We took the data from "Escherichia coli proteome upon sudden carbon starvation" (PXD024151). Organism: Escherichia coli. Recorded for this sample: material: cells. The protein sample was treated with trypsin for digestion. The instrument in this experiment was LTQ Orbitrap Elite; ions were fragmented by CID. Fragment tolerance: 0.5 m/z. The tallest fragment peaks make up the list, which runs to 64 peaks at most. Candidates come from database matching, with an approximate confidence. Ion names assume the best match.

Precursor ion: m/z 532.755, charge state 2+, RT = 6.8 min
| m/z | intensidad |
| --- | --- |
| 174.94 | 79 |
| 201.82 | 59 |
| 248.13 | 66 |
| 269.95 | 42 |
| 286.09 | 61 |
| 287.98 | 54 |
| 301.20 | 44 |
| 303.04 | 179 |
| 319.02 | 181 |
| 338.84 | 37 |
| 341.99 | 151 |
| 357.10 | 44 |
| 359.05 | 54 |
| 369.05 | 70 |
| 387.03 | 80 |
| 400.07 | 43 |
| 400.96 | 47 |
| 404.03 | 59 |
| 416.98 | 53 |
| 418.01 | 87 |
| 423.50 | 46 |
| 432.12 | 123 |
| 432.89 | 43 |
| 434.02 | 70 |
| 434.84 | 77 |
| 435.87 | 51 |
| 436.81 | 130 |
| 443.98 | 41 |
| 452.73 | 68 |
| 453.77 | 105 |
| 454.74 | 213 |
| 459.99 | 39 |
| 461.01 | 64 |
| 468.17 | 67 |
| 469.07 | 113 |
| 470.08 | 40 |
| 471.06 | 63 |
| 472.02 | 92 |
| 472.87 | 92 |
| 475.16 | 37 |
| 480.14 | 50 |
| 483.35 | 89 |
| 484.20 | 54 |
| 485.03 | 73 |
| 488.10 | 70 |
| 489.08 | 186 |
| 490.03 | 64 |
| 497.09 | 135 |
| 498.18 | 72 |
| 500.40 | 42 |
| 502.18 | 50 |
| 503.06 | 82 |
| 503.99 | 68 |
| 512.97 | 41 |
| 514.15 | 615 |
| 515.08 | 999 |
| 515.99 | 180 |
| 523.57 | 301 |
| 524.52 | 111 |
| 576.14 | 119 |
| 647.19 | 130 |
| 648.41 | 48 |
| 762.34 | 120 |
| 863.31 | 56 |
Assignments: 174.94 -> y1 +R, 432.12 -> y3 +EK, 647.19 -> y6 +ASG, 762.34 -> y7 +D, 863.31 -> y8 +T, 418.01 -> b4, 400.07 -> b4-H2O, 400.96 -> b4-NH3, 472.02 -> b5-NH3, 303.04 -> b3 or y2, 489.08 -> b5 or y4, 576.14 -> y5 or b6, 523.57 -> precursor-H2O++
Proposed peptide: SNTDASGEKR
Estimated probability: 0.99
Chemical formula: C40H69N15O19
Monoisotopic mass: 1063.4894 Da
Bonds covered: 5 of 9
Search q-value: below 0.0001
Protein match: Putative aga operon transcriptional repressor (agaR, P0ACK4)
Species: Escherichia coli
Precursor neutral mass: 1063.495 Da
Residues whose order the peaks leave open: S1-N2, A5-G7, E8-K9